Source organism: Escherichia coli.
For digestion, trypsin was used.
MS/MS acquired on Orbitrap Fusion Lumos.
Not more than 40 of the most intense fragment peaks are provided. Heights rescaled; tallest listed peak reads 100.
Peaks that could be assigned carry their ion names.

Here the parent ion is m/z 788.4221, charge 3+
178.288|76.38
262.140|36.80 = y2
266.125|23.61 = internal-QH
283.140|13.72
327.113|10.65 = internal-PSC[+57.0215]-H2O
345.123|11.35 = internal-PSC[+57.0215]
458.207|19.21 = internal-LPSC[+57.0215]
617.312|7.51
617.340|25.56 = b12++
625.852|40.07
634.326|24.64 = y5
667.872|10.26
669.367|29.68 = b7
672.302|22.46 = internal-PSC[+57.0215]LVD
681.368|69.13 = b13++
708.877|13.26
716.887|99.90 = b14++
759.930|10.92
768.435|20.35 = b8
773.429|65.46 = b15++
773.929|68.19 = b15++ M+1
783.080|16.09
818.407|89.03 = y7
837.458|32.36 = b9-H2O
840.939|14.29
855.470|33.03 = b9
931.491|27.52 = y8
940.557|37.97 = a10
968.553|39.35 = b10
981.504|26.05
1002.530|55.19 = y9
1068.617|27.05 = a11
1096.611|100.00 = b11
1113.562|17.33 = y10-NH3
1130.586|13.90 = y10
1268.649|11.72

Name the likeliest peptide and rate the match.
RGEVVGAVSIQHQALPSC[+57.0215]LVDK (0.99)

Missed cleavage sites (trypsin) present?
1 skipped, after R1.

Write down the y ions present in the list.
y2, y5, y7, y8, y9 and y10.